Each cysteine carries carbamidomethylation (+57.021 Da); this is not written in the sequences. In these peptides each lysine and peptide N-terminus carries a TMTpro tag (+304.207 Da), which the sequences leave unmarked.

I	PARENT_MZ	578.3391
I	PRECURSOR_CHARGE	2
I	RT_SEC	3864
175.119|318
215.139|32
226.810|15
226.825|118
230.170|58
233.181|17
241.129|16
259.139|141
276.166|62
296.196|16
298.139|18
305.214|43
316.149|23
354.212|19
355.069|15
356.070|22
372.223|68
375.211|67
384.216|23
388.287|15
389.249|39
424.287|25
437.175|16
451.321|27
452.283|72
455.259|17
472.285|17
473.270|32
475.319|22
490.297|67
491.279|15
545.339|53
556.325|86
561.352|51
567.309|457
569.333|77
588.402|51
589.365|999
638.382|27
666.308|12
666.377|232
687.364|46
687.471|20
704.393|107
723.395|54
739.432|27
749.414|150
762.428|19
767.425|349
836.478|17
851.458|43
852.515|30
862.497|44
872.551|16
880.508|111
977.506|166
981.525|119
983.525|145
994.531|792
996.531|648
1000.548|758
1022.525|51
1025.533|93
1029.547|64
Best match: FDVTLTR
Confidence: near certain
Mass error: +1.4 ppm
Bonds covered: 6 of 6
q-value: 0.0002
Protein: Tail-specific protease (prc, Q6MP94)
Protein positions: 321-327
Organism: Bdellovibrio bacteriovorus
Labelled peaks: 175.12: y1; 215.14: int TL; 259.14: y2-NH3; 276.17: y2; 298.14: int DVT-H2O; 305.21: tag ion; 316.15: int DVT; 372.22: y3-NH3; 389.25: y3; 424.29: a1; 452.28: b1; 472.29: y4-H2O; 473.27: y4-NH3; 490.30: y4; 567.31: b2; 569.33: prec-H2O++; 589.37: y5; 638.38: a3; 666.38: b3; 687.36: y6-NH3; 704.39: y6; 739.43: a4; 749.41: b4-H2O; 767.43: b4; 852.52: a5; 862.50: b5-H2O; 880.51: b5

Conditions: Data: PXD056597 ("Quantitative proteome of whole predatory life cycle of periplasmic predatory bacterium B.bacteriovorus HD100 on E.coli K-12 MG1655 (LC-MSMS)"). The sample analysed here came from Bdellovibrio bacteriovorus HD100. Cell pellets boiled in SDS/DTT, SP3 cleanup, trypsin digestion, TMTpro 18-plex labelling with pooled reference, high-pH reversed-phase prefractionation into 9 pools, nano-LC C18 DDA on Orbitrap with HCD. Sample conditions: strain: HD100 and K-12 MG1655; material: cell pellet; genotype: wild type; medium: Ca/HEPES buffer. The protease used was trypsin. Measured on Orbitrap Fusion Lumos.